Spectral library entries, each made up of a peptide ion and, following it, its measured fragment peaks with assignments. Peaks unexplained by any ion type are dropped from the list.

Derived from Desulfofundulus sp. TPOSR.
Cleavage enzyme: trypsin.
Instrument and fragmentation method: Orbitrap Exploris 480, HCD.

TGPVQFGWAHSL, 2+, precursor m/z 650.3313
101.071	27	immonium Q
110.072	59	immonium H
120.082	66	immonium F
256.130	34	b3
325.188	38	PVQ internal
327.204	64	a4
338.183	17	y3-H2O
355.200	30	b4
356.194	60	y3
427.232	24	y4
464.227	22	y8-H2O++
483.255	19	b5
562.784	17	y10-NH3++
571.292	67	y10++
670.331	67	y6
799.385	17	y7-H2O
817.403	100	y7
927.449	45	b9-NH3
928.433	63	y8-NH3
945.467	66	y8
1044.530	32	y9
Certainty: 99%

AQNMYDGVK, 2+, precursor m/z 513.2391
101.072	14	immonium Q
104.053	14	immonium M
129.103	90	y1-H2O
130.087	15	y1-NH3
136.077	19	immonium Y
147.113	34	y1
172.109	14	a2
183.077	60	b2-NH3
200.104	77	b2
297.124	10	b3-NH3
303.203	57	y3
314.147	11	b3
418.231	26	y4
468.718	13	y8-H2O++
581.294	33	y5
712.338	31	y6
809.359	98	y7-NH3
826.379	100	y7
937.416	22	y8-NH3
Certainty: 99%

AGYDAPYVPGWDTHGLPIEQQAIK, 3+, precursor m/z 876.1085
129.103	14	y1-H2O
136.076	33	immonium Y
221.095	4	GY internal
233.130	8	PY-CO internal
251.105	4	YD-CO internal
258.110	3	EQ internal
260.199	4	y2
261.125	21	PY internal
279.100	9	YD internal
292.131	5	b3
332.162	4	APY internal
336.120	12	GYD internal
360.193	12	PYV internal
389.150	5	b4-H2O
407.158	17	b4
431.231	4	APYV internal
450.201	9	a5
456.191	6	PGWD internal
478.196	10	b5
587.357	4	y5
716.393	5	y6
818.428	4	y14++
846.940	4	y15++
870.444	4	precursor-NH3+++
886.472	6	y16-H2O++
886.962	6	y16-NH3++
895.471	100	y16++
926.537	29	y8
945.006	18	y17++
1026.520	6	y18++
1075.070	48	y19++
1096.639	12	y10
1110.588	5	y20++
1111.082	8	y20++ iso1
1233.713	5	y11
1334.757	6	y12
1789.965	10	y16
Certainty: 99%

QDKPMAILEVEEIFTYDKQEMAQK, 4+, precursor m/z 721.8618
102.056	28	immonium E
120.081	32	immonium F
129.103	41	y1-H2O
136.077	21	immonium Y
147.114	25	y1
201.125	20	EV-CO internal
215.139	22	LE-CO internal
229.120	30	EV internal
243.136	44	LE internal
259.095	15	EE internal
449.250	21	b8++
513.773	19	b9++
600.289	17	b5
654.298	27	b6-NH3
671.317	42	b6
694.836	23	y11++
751.371	21	y12++
751.876	37	y12++ iso1
766.386	24	b7-H2O
767.382	37	b7-NH3
784.403	53	b7
815.892	51	y13++
862.440	19	y7
871.913	21	y14-NH3++
880.422	73	y14++
929.948	100	y15++
994.467	32	y16++
1241.583	40	y10
1388.667	38	y11
Certainty: 99%